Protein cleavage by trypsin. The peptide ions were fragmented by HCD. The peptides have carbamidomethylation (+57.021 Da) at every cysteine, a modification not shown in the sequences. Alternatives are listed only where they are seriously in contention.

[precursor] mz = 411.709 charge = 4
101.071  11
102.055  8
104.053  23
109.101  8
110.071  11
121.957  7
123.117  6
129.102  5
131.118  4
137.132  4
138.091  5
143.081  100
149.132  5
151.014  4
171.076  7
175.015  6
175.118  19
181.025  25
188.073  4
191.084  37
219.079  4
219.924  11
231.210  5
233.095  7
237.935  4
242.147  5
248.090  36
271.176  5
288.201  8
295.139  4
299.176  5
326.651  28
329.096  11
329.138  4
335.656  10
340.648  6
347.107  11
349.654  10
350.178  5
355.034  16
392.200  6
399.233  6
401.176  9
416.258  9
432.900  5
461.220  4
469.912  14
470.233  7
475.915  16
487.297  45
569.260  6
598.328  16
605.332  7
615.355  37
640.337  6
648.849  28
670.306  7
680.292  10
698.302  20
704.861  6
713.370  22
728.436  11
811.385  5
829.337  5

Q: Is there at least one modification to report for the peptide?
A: No, there is none to report.

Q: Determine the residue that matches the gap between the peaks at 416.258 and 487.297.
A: Delta = 71.039; match: alanine (A) (residue mass 71.037).

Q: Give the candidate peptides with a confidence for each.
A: SMESMRGHLQAQLR
P(correct): 99%
Close rivals: n/a

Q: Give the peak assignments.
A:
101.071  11 Imm-Q
102.055  8 Imm-E
104.053  23 Imm-M
109.101  8 n/a
110.071  11 Imm-H
121.957  7 n/a
123.117  6 n/a
129.102  5 n/a
131.118  4 n/a
137.132  4 n/a
138.091  5 n/a
143.081  100 n/a
149.132  5 n/a
151.014  4 n/a
171.076  7 n/a
175.015  6 n/a
175.118  19 y1
181.025  25 n/a
188.073  4 n/a
191.084  37 a2
219.079  4 b2
219.924  11 n/a
231.210  5 n/a
233.095  7 n/a
237.935  4 n/a
242.147  5 int LQ
248.090  36 n/a
271.176  5 y2-NH3
288.201  8 y2
295.139  4 n/a
299.176  5 n/a
326.651  28 n/a
329.096  11 n/a
329.138  4 n/a
335.656  10 n/a
340.648  6 n/a
347.107  11 n/a
349.654  10 n/a
350.178  5 n/a
355.034  16 n/a
392.200  6 n/a
399.233  6 y3-NH3
401.176  9 n/a
416.258  9 y3
432.900  5 y11+++
461.220  4 n/a
469.912  14 n/a
470.233  7 n/a
475.915  16 y12+++
487.297  45 y4
569.260  6 n/a
598.328  16 y5-NH3
605.332  7 y10++
615.355  37 y5
640.337  6 y11-NH3++
648.849  28 y11++
670.306  7 n/a
680.292  10 n/a
698.302  20 n/a
704.861  6 y12-NH3++
713.370  22 y12++
728.436  11 y6
811.385  5 n/a
829.337  5 n/a

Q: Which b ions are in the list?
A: b2.